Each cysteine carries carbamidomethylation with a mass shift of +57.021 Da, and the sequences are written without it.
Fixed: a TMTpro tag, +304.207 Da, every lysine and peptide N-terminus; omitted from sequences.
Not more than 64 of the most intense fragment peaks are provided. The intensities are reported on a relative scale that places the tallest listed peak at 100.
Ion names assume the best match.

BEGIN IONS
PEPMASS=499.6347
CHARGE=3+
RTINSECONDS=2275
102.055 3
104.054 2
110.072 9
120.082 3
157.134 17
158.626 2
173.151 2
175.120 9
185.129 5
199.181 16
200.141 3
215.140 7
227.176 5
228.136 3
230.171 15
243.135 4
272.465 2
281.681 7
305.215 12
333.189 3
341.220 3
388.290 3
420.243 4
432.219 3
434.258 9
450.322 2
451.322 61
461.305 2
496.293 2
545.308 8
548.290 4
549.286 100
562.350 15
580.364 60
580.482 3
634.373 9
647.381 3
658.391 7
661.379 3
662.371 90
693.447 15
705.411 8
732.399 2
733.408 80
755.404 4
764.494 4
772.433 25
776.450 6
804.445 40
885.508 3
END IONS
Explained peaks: 102.055 -> imm E | 157.134 -> internal LA-CO | 185.129 -> internal LA | 215.140 -> internal LE-CO | 243.135 -> internal LE | 281.681 -> y2-H2O^2 | 305.215 -> whole tag | 434.258 -> b1 | 451.322 -> y1 | 549.286 -> b2 | 562.350 -> y2-H2O | 580.364 -> y2 | 634.373 -> a3 | 662.371 -> b3 | 693.447 -> y3 | 705.411 -> a4 | 733.408 -> b4 | 764.494 -> y4 | 776.450 -> a5 | 804.445 -> b5
Best candidate: EDLAALEK [high, 90%] or EDLAAIEK [very low, 5%]
Error: +5.3 ppm; Matched intensity: 78%; Bonds covered: 7 of 7

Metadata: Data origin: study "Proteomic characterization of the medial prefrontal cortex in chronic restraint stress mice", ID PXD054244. Taxon: Mus musculus. Recorded for this sample: material: medial prefrontal cortex. Proteins were proteolysed with trypsin. Measured on Orbitrap Fusion Lumos.